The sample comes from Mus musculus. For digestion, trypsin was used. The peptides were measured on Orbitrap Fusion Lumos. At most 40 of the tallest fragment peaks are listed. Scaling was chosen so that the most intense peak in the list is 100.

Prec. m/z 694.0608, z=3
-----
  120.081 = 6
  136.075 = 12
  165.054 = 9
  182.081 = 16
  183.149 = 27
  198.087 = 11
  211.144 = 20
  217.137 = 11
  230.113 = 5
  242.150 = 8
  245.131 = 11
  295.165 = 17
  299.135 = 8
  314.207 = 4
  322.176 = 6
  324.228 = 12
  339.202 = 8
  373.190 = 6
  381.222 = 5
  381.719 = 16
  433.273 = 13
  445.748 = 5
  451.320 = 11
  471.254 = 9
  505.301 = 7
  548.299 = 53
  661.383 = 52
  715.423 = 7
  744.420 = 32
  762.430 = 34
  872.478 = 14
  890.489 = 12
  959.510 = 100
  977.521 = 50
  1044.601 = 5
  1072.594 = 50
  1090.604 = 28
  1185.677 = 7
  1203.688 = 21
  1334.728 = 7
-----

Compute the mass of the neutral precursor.
Result 2079.161 Da; calc: (m/z − 1.00728) × 3.

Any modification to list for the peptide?
Yes, this peptide has a TMTpro tag on the N-terminus.

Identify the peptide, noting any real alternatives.
#1 (tmtpro)-QDLTQSLIMIQPILY | confident

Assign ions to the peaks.
136.075 (imm. Y), 182.081 (y1), 183.149 (int(PI-CO)), 211.144 (int(PI)), 217.137 (int(IM-CO)), 230.113 (int(TQ)), 242.150 (int(IQ)), 245.131 (int(IM)), 295.165 (y2), 314.207 (int(SLI)), 324.228 (int(PIL)), 339.202 (int(IQP)), 373.190 (int(MIQ)), 433.273 (b1), 505.301 (y4), 548.299 (b2), 661.383 (b3), 744.420 (b4-H2O), 762.430 (b4), 872.478 (b5-H2O), 890.489 (b5), 959.510 (b6-H2O), 977.521 (b6), 1072.594 (b7-H2O), 1090.604 (b7), 1185.677 (b8-H2O), 1203.688 (b8), 1334.728 (b9)

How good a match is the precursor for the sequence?
Theory gives m/z 694.0610; the error is then -0.2 ppm.

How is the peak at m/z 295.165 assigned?
m/z 295.165, ion y2, the last 2 residues (LY), charge 1+.

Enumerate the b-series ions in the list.
b1, b2, b3, b4, b5, b6, b7, b8 and b9.

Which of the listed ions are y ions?
y1, y2 and y4.